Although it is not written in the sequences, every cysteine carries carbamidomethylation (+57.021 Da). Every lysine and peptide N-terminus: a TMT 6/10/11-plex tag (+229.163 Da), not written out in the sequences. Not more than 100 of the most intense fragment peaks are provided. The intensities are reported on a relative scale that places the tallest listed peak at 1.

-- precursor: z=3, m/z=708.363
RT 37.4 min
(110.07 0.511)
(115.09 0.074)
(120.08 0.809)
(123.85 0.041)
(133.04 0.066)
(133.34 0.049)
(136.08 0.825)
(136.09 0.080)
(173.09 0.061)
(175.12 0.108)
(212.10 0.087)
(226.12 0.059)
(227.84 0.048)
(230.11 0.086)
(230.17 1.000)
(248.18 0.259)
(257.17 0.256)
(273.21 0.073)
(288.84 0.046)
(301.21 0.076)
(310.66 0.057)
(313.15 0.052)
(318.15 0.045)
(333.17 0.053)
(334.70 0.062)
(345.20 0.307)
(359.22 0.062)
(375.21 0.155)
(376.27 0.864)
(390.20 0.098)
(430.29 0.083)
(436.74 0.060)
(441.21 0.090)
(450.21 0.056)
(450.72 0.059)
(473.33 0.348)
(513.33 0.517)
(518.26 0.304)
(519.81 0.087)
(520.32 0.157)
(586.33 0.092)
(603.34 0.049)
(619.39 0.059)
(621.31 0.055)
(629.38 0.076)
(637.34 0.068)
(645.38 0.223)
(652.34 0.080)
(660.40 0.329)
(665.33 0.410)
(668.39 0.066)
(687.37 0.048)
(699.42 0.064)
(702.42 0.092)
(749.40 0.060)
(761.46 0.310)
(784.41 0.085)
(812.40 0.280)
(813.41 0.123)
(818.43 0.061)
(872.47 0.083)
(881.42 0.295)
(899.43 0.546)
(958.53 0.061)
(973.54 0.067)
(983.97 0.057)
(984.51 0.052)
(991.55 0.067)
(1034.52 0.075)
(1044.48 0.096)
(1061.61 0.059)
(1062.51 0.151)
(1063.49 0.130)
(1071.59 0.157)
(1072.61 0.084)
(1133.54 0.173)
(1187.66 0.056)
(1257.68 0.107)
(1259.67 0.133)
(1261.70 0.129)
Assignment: CQFFSYATQTFHK - almost certain
Mods: only the fixed ones; Calculated monoisotopic mass: 2122.0712 Da; Backbone bonds with an ion: 11 of 12; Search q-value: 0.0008; Protein's organism: Homo sapiens; Precursor neutral mass: 2122.067 Da; Stretches of unproven order: T8-Q9
Fragment assignments: 230.17 [cleaved tag], 376.27 [y1], 136.08 [imm Y], 120.08 [imm F], 899.43 [b5], 513.33 [y2], 110.07 [imm H], 665.33 [b3], 660.40 [y3], 761.46 [y4], 518.26 [b2], 881.42 [b5-H2O], 812.40 [b4], 257.17 [y2++], 1133.54 [b7], 1062.51 [b6], 390.20 [b1], 1044.48 [b6-H2O], 212.10 [internal TQ-H2O], 230.11 [internal TQ], 872.47 [y5-NH3], 637.34 [a3], 973.54 [y6-NH3], 133.04 [imm C(cam)], 173.09 [internal AT], 1061.61 [y7]

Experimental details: This sample is of Homo sapiens origin. The study characterizes the vitreous proteome and phosphoproteome of patients with idiopathic epiretinal membrane, compared with patients with idiopathic macular hole as controls, to find fibrosis-related biomarkers and therapeutic targets. Samples were TMT-labelled and pooled, with parallel reaction monitoring used for verification. Conditions of this sample: material: vitreous humor. The digestion used trypsin. Which instrument and fragmentation? Orbitrap Exploris 480 and HCD.